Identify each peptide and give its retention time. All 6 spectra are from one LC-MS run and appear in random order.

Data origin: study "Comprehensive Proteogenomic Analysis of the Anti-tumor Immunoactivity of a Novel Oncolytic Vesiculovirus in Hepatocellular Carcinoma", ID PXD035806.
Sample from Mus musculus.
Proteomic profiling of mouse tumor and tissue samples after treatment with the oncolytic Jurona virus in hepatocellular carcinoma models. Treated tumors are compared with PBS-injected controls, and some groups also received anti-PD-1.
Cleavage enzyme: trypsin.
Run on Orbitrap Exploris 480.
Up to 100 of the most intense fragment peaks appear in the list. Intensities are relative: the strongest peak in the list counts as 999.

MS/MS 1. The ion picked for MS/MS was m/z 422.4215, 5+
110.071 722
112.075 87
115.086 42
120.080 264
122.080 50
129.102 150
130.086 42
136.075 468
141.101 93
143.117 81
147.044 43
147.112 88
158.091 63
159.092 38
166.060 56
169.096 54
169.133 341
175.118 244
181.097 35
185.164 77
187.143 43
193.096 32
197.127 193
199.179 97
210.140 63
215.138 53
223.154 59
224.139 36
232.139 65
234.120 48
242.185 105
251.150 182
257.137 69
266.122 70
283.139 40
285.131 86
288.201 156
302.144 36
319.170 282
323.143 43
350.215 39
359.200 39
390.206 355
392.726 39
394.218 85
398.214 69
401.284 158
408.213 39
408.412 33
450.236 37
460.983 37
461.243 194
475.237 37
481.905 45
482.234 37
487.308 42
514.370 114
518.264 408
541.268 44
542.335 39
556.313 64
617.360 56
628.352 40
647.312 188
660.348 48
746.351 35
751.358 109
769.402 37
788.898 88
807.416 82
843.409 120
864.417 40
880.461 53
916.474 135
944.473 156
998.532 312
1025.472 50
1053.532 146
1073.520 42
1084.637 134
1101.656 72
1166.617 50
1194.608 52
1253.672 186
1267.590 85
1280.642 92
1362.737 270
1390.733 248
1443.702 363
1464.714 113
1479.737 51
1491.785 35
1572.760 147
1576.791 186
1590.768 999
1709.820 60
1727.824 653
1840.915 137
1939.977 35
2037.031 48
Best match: APVLHFYVRPSGHEGAASGR
ID confidence: secure
Not ruled out: none
Peak identities:
* 110.071 = H immonium
* 120.080 = F immonium
* 136.075 = Y immonium
* 141.101 = a2
* 158.091 = y1-NH3
* 169.096 = b2
* 169.133 = internal PV-CO
* 175.118 = y1
* 197.127 = internal PV
* 223.154 = internal LH-CO
* 232.139 = y2
* 251.150 = internal LH
* 257.137 = internal HF-CO
* 285.131 = internal HF
* 302.144 = y3-NH3
* 319.170 = y3
* 350.215 = internal VLH
* 390.206 = y4
* 398.214 = internal LHF
* 408.213 = y19 5+
* 408.412 = y19 5+ isotope
* 461.243 = y5
* 481.905 = y14 3+
* 518.264 = y6
* 647.312 = y7
* 864.417 = y16 2+
* 1025.472 = y11
* 1280.642 = y13
* 1443.702 = y14
* 1572.760 = y15-H2O
* 1590.768 = y15
* 1709.820 = y16-H2O
* 1727.824 = y16
* 1840.915 = y17
* 1939.977 = y18
* 2037.031 = y19
Elution time: 15.7 minutes

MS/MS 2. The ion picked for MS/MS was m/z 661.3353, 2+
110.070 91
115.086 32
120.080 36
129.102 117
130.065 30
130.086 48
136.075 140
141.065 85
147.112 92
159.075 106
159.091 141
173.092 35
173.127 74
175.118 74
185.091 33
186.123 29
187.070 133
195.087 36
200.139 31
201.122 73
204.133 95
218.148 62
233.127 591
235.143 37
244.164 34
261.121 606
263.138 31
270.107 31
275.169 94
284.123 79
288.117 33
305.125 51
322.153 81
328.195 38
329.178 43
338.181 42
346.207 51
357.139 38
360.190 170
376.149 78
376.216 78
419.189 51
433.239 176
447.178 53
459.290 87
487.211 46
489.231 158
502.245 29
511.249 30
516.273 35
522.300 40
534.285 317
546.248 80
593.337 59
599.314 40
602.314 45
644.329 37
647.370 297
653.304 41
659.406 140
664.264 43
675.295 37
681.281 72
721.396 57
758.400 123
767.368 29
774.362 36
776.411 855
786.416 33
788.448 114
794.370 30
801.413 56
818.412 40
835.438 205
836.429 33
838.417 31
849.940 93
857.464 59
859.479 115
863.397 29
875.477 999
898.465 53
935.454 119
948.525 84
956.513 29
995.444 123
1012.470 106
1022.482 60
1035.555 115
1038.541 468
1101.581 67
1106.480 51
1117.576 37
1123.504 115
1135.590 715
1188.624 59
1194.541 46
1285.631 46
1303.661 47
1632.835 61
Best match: ADPYVEITGTAGK
ID confidence: secure
Not ruled out: none
Peak identities:
* 129.102 = y1-H2O
* 130.086 = y1-NH3
* 136.075 = Y immonium
* 147.112 = y1
* 159.075 = a2
* 173.092 = internal TA
* 186.123 = y2-H2O
* 187.070 = b2
* 204.133 = y2
* 233.127 = internal PY-CO
* 235.143 = internal YV-CO
* 261.121 = internal PY
* 263.138 = internal YV
* 275.169 = y3
* 284.123 = b3
* 360.190 = internal PYV
* 376.149 = internal DPY
* 376.216 = y4
* 433.239 = y5
* 489.231 = internal PYVE
* 516.273 = y6-H2O
* 534.285 = y6
* 546.248 = b5
* 602.314 = internal PYVEI
* 647.370 = y7
* 675.295 = b6
* 758.400 = y8-H2O
* 776.411 = y8
* 857.464 = y9-H2O
* 875.477 = y9
* 1038.541 = y10
* 1117.576 = y11-H2O
* 1135.590 = y11
Elution time: 24.0 minutes

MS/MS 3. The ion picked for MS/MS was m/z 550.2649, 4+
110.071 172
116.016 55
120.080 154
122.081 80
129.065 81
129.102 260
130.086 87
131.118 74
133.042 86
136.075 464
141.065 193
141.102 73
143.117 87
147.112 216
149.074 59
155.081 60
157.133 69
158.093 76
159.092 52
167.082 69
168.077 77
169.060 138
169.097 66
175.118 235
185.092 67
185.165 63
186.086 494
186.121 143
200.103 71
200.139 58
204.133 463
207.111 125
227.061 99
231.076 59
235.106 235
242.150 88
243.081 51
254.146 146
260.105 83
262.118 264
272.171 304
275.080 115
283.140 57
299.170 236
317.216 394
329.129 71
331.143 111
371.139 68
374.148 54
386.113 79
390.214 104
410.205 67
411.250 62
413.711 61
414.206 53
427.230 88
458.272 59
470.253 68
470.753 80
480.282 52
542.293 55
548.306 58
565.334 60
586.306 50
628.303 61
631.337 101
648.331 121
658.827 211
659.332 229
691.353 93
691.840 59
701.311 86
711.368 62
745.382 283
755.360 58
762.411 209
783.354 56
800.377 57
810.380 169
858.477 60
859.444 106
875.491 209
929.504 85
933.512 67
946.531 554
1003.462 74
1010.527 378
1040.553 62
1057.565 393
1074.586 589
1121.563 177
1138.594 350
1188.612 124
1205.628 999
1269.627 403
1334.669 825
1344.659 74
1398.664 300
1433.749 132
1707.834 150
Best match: ANLQC(cam)NVEMQAINM(ox)HRPR
ID confidence: secure
Not ruled out: none
Peak identities:
* 110.071 = H immonium
* 133.042 = C(cam) immonium
* 158.093 = a2
* 168.077 = b2-H2O
* 169.060 = b2-NH3
* 175.118 = y1
* 186.086 = b2
* 272.171 = y2
* 299.170 = b3
* 331.143 = internal MQA
* 374.148 = internal C(cam)NV
* 410.205 = b4-NH3
* 411.250 = y3-NH3
* 413.711 = y6 2+
* 427.230 = b4
* 470.253 = y7 2+
* 470.753 = y7 2+ isotope
* 548.306 = y4-NH3
* 565.334 = y4
* 701.311 = b6
* 762.411 = y6-CH4SO
* 783.354 = b7-NH3
* 800.377 = b7
* 875.491 = y7-CH4SO
* 946.531 = y8-CH4SO
* 1003.462 = b17-H2O 2+
* 1010.527 = y8
* 1074.586 = y9-CH4SO
* 1121.563 = y9-NH3
* 1138.594 = y9
* 1205.628 = y10-CH4SO
* 1269.627 = y10
* 1334.669 = y11-CH4SO
* 1398.664 = y11
* 1433.749 = y12-CH4SO
Elution time: 20.2 minutes

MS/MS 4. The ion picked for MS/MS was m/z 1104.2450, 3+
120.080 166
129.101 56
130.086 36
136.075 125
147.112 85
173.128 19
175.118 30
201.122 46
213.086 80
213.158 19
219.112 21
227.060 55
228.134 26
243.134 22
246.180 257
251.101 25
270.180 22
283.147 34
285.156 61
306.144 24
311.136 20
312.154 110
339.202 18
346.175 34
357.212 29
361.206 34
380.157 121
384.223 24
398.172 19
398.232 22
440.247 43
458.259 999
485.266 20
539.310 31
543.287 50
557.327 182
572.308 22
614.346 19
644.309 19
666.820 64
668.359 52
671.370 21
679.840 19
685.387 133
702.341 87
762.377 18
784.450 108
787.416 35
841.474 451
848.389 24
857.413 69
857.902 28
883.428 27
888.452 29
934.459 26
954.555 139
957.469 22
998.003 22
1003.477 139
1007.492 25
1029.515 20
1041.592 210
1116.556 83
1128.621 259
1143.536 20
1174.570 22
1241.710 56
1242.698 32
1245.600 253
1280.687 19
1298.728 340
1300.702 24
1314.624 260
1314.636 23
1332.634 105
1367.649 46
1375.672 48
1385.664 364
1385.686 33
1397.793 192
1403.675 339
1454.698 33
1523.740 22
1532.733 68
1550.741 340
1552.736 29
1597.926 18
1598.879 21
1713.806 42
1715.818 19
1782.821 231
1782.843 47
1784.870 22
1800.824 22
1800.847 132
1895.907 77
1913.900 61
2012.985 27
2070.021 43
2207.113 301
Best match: ASLDRPFTDLESAFYSIVGLSSLGVQVPDVK
ID confidence: secure
Not ruled out: none
Peak identities:
* 120.080 = F immonium
* 129.101 = y1-H2O
* 130.086 = y1-NH3
* 136.075 = Y immonium
* 147.112 = y1
* 173.128 = internal SL-CO
* 201.122 = internal SL
* 213.086 = internal PD
* 213.158 = internal IV
* 219.112 = internal AF
* 228.134 = internal VQ
* 243.134 = internal LE
* 246.180 = y2
* 251.101 = internal YS
* 270.180 = internal IVG
* 285.156 = internal GVQ
* 306.144 = internal SAF
* 311.136 = internal FY
* 312.154 = internal VPD
* 346.175 = internal PFT
* 357.212 = internal SIVG
* 361.206 = y3
* 380.157 = internal FYS-H2O
* 384.223 = y7-NH3 2+
* 398.172 = internal FYS
* 440.247 = y4-H2O
* 458.259 = y4
* 539.310 = y5-H2O
* 543.287 = b5
* 557.327 = y5
* 666.820 = b12 2+
* 668.359 = y6-NH3
* 685.387 = y6
* 702.341 = b13 2+
* 784.450 = y7
* 787.416 = b7
* 841.474 = y8
* 848.389 = b15-H2O 2+
* 857.413 = b15 2+
* 888.452 = b8
* 954.555 = y9
* 957.469 = b17 2+
* 998.003 = b18-H2O 2+
* 1003.477 = b9
* 1041.592 = y10
* 1116.556 = b10
* 1128.621 = y11
* 1241.710 = y12
* 1245.600 = b11
* 1298.728 = y13
* 1314.636 = b12-H2O
* 1332.634 = b12
* 1375.672 = a13
* 1385.664 = b13-H2O
* 1397.793 = y14
* 1403.675 = b13
* 1532.733 = b14-H2O
* 1550.741 = b14
* 1597.926 = y16
* 1713.806 = b15
* 1782.843 = b16-H2O
* 1800.847 = b16
* 1895.907 = b17-H2O
* 1913.900 = b17
* 2012.985 = b18
* 2070.021 = b19
Elution time: 49.9 minutes

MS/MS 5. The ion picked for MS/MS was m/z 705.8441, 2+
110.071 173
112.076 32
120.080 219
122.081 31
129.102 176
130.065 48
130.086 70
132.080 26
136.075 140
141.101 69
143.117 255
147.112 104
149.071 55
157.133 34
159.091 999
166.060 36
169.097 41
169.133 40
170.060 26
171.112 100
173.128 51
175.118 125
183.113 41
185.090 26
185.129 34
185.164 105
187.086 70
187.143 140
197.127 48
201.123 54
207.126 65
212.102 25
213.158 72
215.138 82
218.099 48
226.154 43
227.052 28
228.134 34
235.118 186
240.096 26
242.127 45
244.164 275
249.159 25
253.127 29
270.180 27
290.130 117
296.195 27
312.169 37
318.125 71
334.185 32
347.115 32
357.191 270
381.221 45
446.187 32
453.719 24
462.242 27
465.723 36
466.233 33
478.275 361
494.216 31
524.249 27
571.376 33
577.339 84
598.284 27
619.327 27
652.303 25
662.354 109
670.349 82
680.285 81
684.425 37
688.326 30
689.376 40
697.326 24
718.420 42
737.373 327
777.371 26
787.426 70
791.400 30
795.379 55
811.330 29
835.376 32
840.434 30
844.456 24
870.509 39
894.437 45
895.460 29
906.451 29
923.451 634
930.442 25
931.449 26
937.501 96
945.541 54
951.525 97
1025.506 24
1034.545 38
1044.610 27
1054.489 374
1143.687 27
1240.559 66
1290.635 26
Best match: GIWMWC(cam)VPHPK
ID confidence: secure
Not ruled out: none
Peak identities:
* 110.071 = H immonium
* 129.102 = y1-H2O
* 130.086 = y1-NH3
* 143.117 = a2
* 147.112 = y1
* 159.091 = W immonium
* 169.133 = internal VP-CO
* 171.112 = b2
* 197.127 = internal VP
* 226.154 = y2-H2O
* 235.118 = internal PH
* 244.164 = y2
* 290.130 = internal WM-CO
* 318.125 = internal WM
* 334.185 = internal VPH
* 347.115 = internal WC(cam)
* 357.191 = b3
* 381.221 = y3
* 453.719 = y7-NH3 2+
* 478.275 = y4
* 494.216 = internal C(cam)VPH
* 577.339 = y5
* 697.326 = precursor-NH3 2+
* 737.373 = y6
* 923.451 = y7
* 1054.489 = y8
* 1240.559 = y9
Elution time: 36.4 minutes

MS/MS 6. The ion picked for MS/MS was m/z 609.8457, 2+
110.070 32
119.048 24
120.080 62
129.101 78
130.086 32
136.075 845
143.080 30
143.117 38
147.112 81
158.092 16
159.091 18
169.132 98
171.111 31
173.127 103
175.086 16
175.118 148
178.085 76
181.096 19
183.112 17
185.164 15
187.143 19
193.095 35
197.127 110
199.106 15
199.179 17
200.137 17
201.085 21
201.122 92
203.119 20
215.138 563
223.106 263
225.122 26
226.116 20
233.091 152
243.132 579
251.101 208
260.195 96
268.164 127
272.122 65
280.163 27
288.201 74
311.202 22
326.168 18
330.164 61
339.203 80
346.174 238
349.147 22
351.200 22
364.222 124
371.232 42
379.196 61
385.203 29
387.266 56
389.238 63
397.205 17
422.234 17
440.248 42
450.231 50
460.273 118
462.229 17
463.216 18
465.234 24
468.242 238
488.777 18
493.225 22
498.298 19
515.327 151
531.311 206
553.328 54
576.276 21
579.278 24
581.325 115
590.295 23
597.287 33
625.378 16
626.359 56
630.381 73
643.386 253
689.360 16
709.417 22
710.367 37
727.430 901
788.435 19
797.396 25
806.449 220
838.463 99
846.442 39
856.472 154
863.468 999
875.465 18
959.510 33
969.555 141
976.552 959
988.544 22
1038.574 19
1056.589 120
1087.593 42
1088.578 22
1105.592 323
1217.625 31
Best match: IELGYQQVLR
ID confidence: secure
Not ruled out: none
Peak identities:
* 136.075 = Y immonium
* 143.117 = internal LG-CO
* 158.092 = y1-NH3
* 171.111 = internal LG
* 175.118 = y1
* 215.138 = a2
* 225.122 = b2-H2O
* 243.132 = b2
* 288.201 = y2
* 349.147 = internal GYQ
* 387.266 = y3
* 462.229 = internal LGYQ
* 463.216 = internal ELGY
* 488.777 = y8 2+
* 498.298 = y4-NH3
* 515.327 = y4
* 626.359 = y5-NH3
* 643.386 = y5
* 806.449 = y6
* 846.442 = y7-NH3
* 863.468 = y7
* 976.552 = y8
* 1105.592 = y9
Probably co-isolated: YSLEPVAAELK/2 at m/z 610.33, with y1 147.112, b2 251.101, y2 260.195, y3 389.238, y4 460.273, b4 493.225, y5 531.311, y6 630.381, y7 727.430, y8 856.472, y9 969.555, y10 1056.589
Elution time: 31.1 minutes